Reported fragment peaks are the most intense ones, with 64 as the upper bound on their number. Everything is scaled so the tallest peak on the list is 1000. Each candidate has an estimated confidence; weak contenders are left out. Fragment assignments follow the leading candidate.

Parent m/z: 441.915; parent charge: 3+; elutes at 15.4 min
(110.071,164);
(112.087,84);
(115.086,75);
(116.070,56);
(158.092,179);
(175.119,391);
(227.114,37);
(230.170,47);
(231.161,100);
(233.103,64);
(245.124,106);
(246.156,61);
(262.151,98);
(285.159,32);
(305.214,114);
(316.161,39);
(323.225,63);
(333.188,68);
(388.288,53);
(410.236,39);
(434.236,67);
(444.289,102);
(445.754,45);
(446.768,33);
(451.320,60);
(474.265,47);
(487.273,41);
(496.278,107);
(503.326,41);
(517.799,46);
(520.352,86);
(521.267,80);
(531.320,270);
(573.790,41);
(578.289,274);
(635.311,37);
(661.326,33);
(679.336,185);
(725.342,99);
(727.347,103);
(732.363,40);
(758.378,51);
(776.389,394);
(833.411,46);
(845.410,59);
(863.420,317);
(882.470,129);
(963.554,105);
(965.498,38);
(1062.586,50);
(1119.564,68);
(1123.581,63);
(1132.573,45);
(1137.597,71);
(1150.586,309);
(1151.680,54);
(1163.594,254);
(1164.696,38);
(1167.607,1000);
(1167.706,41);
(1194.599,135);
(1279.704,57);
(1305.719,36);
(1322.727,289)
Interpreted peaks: 175.119 = y1, 262.151 = y2, 333.188 = y3, 434.236 = y4, 521.267 = y5, 578.289 = y6, 679.336 = y7, 776.389 = y8, 863.420 = y9, 231.161 = b1^2, 445.754 = b6^2, 496.278 = b7^2, 1062.586 = b8, 158.092 = y1-NH3, 245.124 = y2-NH3, 316.161 = y3-NH3, 661.326 = y7-H2O, 758.378 = y8-H2O, 845.410 = y9-H2O, 531.320 = b2-NH3, 487.273 = b7-H2O^2, 520.352 = a2, 112.087 = imm. R-NH3, 305.214 = intact tag
Call: [TMTpro]-RSPTGSTASR, probability 99%
Modified residues: a TMTpro tag on the N-terminus
Monoisotopic mass: 1322.7227 Da
Bond coverage: 9 of 9
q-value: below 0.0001
Protein match: CLIP-associating protein 1 (Clasp1, Q80TV8)
Precursor neutral mass: 1322.723 Da

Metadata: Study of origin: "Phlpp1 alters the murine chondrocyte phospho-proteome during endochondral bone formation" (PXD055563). Source organism: Mus musculus. The proteins had been digested by trypsin. MS used: Orbitrap Fusion Lumos.